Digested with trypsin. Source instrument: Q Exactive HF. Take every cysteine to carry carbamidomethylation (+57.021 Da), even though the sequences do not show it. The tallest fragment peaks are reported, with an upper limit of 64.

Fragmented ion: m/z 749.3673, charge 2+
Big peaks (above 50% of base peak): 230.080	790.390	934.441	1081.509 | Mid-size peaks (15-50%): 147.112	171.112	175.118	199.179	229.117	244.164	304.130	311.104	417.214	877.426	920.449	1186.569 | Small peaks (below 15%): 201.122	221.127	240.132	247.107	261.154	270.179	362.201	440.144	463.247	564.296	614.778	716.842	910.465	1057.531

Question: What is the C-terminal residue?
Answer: The residue is lysine (K).

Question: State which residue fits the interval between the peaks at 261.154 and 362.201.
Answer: Gap: 101.047 | Match: threonine (T) | Residue mass: 101.048

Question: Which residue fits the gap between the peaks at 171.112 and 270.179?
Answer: They sit 99.067 apart, and that matches valine (V) (residue mass 99.068).

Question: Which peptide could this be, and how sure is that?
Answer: IGVM[Oxidation]FGSPETTTGGK
How sure: 0.99
Could also be: none close

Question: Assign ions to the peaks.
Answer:
y1+ +K	147.11
y3+ +GG	261.15
y4+ +T	362.20
y5+ +T	463.25
y6+ +T	564.30
y8+ +PE	790.39
y9+ +S	877.43
y11+ +FG	1081.51
y12++ +M[Oxidation]	614.78
b2+ +IG	171.11
b3+ +V	270.18
b4+ +M[Oxidation]	417.21
GVM[Oxidation] internal	304.13

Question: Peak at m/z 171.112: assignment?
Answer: You are looking at b2+ at m/z 171.112, which corresponds to the first 2 residues (IG), charge 1+.

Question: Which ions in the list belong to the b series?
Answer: b2, b3 and b4.